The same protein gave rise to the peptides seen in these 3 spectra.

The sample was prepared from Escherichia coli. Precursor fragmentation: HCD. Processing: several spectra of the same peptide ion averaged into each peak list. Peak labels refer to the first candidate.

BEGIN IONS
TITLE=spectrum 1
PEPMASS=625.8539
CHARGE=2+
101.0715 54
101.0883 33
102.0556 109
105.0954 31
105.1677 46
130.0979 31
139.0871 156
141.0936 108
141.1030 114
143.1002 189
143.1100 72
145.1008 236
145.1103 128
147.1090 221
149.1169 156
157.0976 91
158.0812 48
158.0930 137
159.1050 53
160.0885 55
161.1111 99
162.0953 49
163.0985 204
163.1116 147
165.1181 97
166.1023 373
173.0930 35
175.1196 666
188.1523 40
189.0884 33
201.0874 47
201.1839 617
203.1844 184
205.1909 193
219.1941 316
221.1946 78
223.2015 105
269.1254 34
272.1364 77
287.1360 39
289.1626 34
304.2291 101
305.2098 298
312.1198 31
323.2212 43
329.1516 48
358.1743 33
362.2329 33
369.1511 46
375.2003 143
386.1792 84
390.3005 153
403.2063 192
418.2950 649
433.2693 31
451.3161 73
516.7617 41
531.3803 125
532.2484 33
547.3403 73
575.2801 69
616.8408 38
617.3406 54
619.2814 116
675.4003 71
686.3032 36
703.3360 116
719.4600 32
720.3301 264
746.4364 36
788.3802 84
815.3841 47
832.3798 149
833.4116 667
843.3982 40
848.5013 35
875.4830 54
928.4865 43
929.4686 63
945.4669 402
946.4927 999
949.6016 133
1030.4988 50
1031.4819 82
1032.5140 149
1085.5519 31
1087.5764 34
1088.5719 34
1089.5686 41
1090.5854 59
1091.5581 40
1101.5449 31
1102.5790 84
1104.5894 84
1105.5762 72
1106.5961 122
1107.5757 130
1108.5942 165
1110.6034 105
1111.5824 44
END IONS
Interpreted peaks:
102.0556	imm. E
158.0930	y1-NH3
175.1196	y1
272.1364	y2-NH3
289.1626	y2
305.2098	whole tag
386.1792	y3-NH3
390.3005	a1
403.2063	y3
418.2950	b1
531.3803	b2
532.2484	y4
617.3406	p-NH3++
619.2814	y5
719.4600	b4
720.3301	y6
833.4116	y7
848.5013	b5
Sequence: (itraq8)-ILTSENNR
Reliability: very high

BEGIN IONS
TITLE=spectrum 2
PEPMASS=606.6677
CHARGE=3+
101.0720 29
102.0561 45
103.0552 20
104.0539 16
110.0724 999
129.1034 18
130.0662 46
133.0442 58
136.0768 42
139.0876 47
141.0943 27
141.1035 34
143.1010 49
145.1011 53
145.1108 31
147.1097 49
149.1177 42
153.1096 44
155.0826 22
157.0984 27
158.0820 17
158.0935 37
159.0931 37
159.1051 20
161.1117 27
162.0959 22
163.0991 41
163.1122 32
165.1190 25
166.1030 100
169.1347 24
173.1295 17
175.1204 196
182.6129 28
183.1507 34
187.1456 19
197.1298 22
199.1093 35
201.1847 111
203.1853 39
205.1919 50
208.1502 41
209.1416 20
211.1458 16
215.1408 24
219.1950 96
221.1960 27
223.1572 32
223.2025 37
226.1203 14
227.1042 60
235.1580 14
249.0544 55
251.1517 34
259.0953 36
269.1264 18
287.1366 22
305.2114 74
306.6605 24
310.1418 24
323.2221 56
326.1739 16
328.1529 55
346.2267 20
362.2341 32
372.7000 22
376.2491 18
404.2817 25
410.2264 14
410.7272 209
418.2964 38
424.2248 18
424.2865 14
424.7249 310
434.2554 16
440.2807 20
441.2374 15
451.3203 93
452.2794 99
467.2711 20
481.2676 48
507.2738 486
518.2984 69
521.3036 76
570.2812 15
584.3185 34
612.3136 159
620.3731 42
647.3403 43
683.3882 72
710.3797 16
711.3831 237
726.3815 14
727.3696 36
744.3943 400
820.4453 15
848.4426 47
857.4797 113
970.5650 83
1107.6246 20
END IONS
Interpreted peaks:
102.0561	imm. E
110.0724	imm. H
133.0442	imm. C(cam)
158.0935	y1-NH3
175.1204	y1
183.1507	int IP-CO
187.1456	int TL-CO
197.1298	int TL-H2O
199.1093	int PE-CO
211.1458	int IP
215.1408	int TL
223.1572	int HL-CO
227.1042	int PE
251.1517	int HL
287.1366	y2-NH3
305.2114	whole tag
310.1418	int PET-H2O
328.1529	int PET
372.7000	y6++
424.2865	a1
424.7249	b4++
441.2374	int IPET
452.2794	b1
481.2676	b5++
518.2984	y4
570.2812	int PETLE
584.3185	a2
612.3136	b2
647.3403	y5
683.3882	a3
711.3831	b3
726.3815	y6-H2O
727.3696	y6-NH3
744.3943	y6
820.4453	a4
848.4426	b4
857.4797	y7
970.5650	y8
1107.6246	y9
Sequence: (itraq8)-FC(cam)VHLIPETLER
Reliability: very high

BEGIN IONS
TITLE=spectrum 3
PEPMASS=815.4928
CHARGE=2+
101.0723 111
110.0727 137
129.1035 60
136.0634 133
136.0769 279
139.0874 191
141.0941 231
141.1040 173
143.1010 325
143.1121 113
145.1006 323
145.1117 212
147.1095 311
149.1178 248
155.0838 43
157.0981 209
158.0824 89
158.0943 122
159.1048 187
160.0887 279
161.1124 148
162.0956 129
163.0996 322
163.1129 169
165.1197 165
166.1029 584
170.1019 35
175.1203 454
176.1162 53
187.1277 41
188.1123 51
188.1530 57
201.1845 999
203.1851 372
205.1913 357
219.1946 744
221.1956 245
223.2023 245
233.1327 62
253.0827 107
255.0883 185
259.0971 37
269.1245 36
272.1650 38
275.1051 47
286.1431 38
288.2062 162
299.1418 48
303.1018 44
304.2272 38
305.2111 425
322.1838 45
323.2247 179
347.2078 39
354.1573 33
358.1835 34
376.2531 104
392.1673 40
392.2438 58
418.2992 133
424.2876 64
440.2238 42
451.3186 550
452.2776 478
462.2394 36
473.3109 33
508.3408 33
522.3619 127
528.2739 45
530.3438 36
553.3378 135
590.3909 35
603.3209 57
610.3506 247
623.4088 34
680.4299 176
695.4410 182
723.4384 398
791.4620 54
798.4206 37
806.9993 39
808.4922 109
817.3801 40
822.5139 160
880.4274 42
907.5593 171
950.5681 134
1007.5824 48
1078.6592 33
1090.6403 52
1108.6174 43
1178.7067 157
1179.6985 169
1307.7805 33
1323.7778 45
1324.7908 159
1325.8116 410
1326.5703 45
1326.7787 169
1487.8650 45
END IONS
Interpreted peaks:
101.0723	imm. Q
272.1650	int TGI
305.2111	whole tag
424.2876	a1
451.3186	y1
452.2776	b1
522.3619	y2
530.3438	y8-H2O++
553.3378	b2
610.3506	b3
623.4088	y3
680.4299	y4
695.4410	a4
723.4384	b4
791.4620	y5-NH3
806.9993	p-NH3++
808.4922	y5
822.5139	b5
907.5593	y6
950.5681	b6
1007.5824	b7
1090.6403	b8-H2O
1108.6174	b8
1178.7067	y9
1179.6985	b9
Sequence: (itraq8)-FTGIVQGTAK(itraq8)
Reliability: very high

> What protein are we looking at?
Riboflavin synthase (ribC, P0AFU8).

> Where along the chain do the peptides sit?
FTGIVQGTAK (2-11), ILTSENNR (112-119), FCVHLIPETLER (157-168).

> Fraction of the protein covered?
They cover 14% of the protein, 30 of its 213 residues.